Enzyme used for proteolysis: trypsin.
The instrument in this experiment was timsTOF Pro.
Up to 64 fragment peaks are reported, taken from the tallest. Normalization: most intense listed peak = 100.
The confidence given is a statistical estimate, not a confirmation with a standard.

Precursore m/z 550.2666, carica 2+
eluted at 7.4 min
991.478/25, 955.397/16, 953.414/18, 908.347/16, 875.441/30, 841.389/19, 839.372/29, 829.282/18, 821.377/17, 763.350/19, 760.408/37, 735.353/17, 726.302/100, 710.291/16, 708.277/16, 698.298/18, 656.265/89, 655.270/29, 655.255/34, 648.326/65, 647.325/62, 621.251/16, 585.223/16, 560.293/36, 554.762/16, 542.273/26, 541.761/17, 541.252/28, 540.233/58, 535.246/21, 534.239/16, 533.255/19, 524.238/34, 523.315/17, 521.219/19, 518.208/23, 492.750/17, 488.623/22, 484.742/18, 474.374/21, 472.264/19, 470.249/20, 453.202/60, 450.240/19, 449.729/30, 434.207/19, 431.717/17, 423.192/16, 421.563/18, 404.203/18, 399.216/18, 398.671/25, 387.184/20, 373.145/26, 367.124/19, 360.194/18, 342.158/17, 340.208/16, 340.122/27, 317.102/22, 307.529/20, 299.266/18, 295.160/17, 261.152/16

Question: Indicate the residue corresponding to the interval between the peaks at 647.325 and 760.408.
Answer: Subtraction gives 113.083, which matches the residue mass of leucine or isoleucine (L/I) (113.084).

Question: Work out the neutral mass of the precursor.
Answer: The value is 1098.519 Da, the product of (m/z − 1.00728) and 2.

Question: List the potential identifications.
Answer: DSHLSDALNK (prob. 0.99)

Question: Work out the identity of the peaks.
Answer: 261.152 y2 +NK, 560.293 y5 +DAL, 647.325 y6 +S, 760.408 y7 +L, 492.750 y9²⁺ +SH, 340.122 b3 +DSH, 453.202 b4 +L, 540.233 b5 +S, 655.255 b6 +D, 726.302 b7 +A, 839.372 b8 +L, 953.414 b9 +N, 708.277 b7-H2O, 821.377 b8-H2O, 698.298 a7, 541.252 precursor-H2O²⁺, 387.184 LSDA internal

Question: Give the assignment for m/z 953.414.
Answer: Ion: b9. m/z: 953.414. Corresponds to the first 9 residues (DSHLSDALN), charge 1+.

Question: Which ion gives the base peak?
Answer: At m/z 726.302 the ion is b7, which denotes the first 7 residues (DSHLSDA), charge 1+.

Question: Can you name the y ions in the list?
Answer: y2, y5, y6, y7 and y9.